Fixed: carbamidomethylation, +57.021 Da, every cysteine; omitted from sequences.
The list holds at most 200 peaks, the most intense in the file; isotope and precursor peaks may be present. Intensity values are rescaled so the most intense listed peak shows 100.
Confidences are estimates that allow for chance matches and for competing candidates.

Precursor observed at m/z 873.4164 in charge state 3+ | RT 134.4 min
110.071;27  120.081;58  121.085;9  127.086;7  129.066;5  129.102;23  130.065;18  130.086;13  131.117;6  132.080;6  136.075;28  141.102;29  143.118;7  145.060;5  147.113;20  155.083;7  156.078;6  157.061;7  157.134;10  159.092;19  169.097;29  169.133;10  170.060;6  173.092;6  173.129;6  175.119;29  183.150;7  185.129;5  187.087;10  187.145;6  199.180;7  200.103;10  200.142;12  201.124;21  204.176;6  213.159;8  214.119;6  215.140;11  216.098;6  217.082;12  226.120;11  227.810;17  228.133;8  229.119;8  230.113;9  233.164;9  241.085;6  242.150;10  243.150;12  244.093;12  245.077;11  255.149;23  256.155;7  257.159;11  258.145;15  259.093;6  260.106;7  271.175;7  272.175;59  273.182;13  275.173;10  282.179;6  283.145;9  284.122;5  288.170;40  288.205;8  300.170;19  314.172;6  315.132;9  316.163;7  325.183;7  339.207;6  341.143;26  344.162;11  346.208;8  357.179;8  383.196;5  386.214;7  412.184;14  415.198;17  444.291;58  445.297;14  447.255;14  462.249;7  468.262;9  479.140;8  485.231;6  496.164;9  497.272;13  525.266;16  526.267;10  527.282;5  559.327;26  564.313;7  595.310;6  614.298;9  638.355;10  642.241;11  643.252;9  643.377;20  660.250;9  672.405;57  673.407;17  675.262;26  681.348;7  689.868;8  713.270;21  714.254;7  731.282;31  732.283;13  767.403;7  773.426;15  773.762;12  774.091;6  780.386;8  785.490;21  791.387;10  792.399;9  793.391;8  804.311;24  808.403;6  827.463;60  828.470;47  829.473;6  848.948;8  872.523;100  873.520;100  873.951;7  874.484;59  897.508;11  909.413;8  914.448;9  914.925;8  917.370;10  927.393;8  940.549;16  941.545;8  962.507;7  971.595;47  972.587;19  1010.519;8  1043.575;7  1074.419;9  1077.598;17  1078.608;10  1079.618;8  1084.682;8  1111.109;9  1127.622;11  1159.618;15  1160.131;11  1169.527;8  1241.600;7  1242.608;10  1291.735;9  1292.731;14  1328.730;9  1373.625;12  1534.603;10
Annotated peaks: {"175.119": "y1+", "288.205": "y2+", "444.291": "y4+", "559.327": "y5+", "672.405": "y6+", "785.490": "y7+", "971.595": "y9+", "1084.682": "y10+", "1328.730": "y12+", "259.093": "b2+", "660.250": "b6+", "731.282": "b7+", "927.393": "b9+", "1534.603": "b14+", "271.175": "y2-NH3+", "241.085": "b2-H2O+", "642.241": "b6-H2O+", "713.270": "b7-H2O+", "714.254": "b7-NH3+", "909.413": "b9-H2O+", "344.162": "int(PVM[+15.9949])", "445.297": "y4+ isotope", "673.407": "y6+ isotope", "732.283": "b7+ isotope"}
Potential peptides: {"EEGSEQAPVM[+15.9949]SEDELVSIIDGVLR": "99%"}
Formula: C109H180N28O44S | Calculated mass: 2617.2429 Da | Share of listed intensity explained: 19% | Bonds covered: 13 of 23 | Precursor neutral mass: 2617.227 Da | Stretches of unproven order: G3-Q6, P8-V9, M10-E12, D13-E14, V16-S17, G21-V22
Likely interfering peptide: WLPAGDALLQM[+15.9949]ITIHLPSPVTAQK, charge 3, m/z 872.81; its peaks: y1+ 147.113, y2+ 275.173, b2+ 300.170, y3+ 346.208, y4+ 447.255, b4+ 468.262, y6+ 643.377, y8+ 827.463, y9+ 940.549, y12+ 1291.735

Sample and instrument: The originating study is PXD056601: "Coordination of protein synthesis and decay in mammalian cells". In terms of species, the sample is from Mus musculus. Proteins were digested with trypsin. The instrument in this experiment was Orbitrap Exploris 480; ions were fragmented by HCD.